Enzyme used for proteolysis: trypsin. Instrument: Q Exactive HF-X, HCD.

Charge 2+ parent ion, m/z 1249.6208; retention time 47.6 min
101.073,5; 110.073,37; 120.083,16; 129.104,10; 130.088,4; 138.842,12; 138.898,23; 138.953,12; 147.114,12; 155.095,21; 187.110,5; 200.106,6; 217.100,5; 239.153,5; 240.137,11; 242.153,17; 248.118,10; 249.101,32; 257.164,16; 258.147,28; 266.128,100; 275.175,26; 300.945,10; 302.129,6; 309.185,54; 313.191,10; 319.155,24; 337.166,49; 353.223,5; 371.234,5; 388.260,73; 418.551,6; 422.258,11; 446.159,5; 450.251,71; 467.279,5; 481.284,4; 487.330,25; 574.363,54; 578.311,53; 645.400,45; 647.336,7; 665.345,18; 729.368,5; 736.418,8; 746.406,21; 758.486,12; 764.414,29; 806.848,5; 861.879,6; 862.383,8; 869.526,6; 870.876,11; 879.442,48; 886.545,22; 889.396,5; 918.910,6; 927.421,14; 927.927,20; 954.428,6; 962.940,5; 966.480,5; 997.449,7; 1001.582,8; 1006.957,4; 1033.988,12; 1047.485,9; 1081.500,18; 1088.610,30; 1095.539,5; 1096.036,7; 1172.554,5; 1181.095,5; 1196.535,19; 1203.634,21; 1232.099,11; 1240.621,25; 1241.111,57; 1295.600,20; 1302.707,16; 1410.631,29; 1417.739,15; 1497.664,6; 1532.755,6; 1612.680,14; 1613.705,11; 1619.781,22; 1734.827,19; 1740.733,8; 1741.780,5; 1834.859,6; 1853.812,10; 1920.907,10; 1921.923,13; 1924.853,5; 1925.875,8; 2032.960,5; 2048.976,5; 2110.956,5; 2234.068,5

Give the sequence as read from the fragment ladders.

A neutral mass of 2497.227 Da follows from the precursor at m/z 1249.6208 with charge 2+.

Reading the y ions from the C-terminus, with water plus a proton (19.018) as the start:
y1 147.114: +128.096 = K
y2 275.175: +128.061 = Q
y3 388.260: +113.085 = L/I
y4 487.330: +99.070 = V
y5 574.363: +87.033 = S
y6 645.400: +71.037 = A
y7 758.486: +113.086 = L/I
y8 886.545: +128.059 = Q
y9 1001.582: +115.037 = D
y10 1088.610: +87.028 = S
y11 1203.634: +115.024 = D
y12 1302.707: +99.073 = V
y13 1417.739: +115.032 = D
y14 1532.755: +115.016 = D
y15 1619.781: +87.026 = S
y16 1734.827: +115.046 = D
y? 2048.976: +314.149 = a gap that may be Q + W (this step gives no order)
MH+ - last y ion: 449.26 = a gap (residues unknown)

With a proton (1.007) as the starting point, the b ladder from the N-terminus reads:
b2 266.128: +265.121 = a gap that may be H + Q (this step gives no order)
b3 337.166: +71.038 = A
b4 450.251: +113.085 = L/I
b5 578.311: +128.060 = Q
b6 665.345: +87.034 = S
b7 764.414: +99.069 = V
b8 879.442: +115.028 = D
b9 966.480: +87.038 = S
b10 1081.500: +115.020 = D
b11 1196.535: +115.035 = D
b12 1295.600: +99.065 = V
b13 1410.631: +115.031 = D
b14 1497.664: +87.033 = S
b15 1612.680: +115.016 = D
b16 1740.733: +128.053 = Q
b? 2110.956: +370.223 = a gap (residues unknown)
Going from the last b ion to the whole peptide (MH+ minus water): 369.27 = a gap (residues unknown)

Partial sequence: <265.121>ALQSVDSDDVDSDQLASVLQK. Read L as L or I.

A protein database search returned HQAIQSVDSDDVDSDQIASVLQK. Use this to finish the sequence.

HQ accounts for the 265.121 gap (calc. 265.117).
Peptide mass: 2497.193 Da (calculated).

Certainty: confident, 99%
Ions assigned: b2 = 266.13 | y3 = 388.26 | b4 = 450.25 | parent-NH3^2+ = 1241.11 | y5 = 574.36 | b5 = 578.31 | b3 = 337.17 | b8 = 879.44 | y6 = 645.40 | immonium H = 110.07 | b2-NH3 = 249.10 | y10 = 1088.61 | b7 = 764.41 | b13 = 1410.63 | y2-NH3 = 258.15 | y2 = 275.18 | parent-H2O^2+ = 1240.62 | y4 = 487.33 | b3-H2O = 319.16 | y8 = 886.55 | y15 = 1619.78 | b7-H2O = 746.41 | y11 = 1203.63 | b12 = 1295.60 | b17^2+ M+1 = 927.93 | y16 = 1734.83 | b11 = 1196.54 | b10 = 1081.50 | b6 = 665.35 | int(IQ) = 242.15 | y12 = 1302.71 | y2-H2O = 257.16 | y13 = 1417.74 | b15 = 1612.68 | b17^2+ = 927.42 | y18 M+1 = 1921.92 | y7 = 758.49 | y1 = 147.11 | b16^2+ = 870.88 | a4 = 422.26 | y1-H2O = 129.10 | y18 = 1920.91 | b2-H2O = 248.12 | int(QAI) = 313.19 | b20-NH3^2+ = 1047.49 | b16-H2O^2+ M+1 = 862.38 | y9 = 1001.58 | b16 = 1740.73 | a7 = 736.42 | b19-H2O^2+ = 997.45 | b6-H2O = 647.34 | int(QA) = 200.11 | b14 = 1497.66 | y8-NH3 = 869.53 | b18-NH3^2+ = 954.43 | b16-H2O^2+ = 861.88 | y14 = 1532.76 | b17-NH3^2+ = 918.91 | immonium Q = 101.07 | b18^2+ = 962.94 | int(DSDQ) = 446.16 | b9 = 966.48 | b15^2+ = 806.85 | int(SV) = 187.11 | y22^2+ = 1181.10 | b20 = 2110.96 | y3-NH3 = 371.23 | y19 = 2048.98 | y1-NH3 = 130.09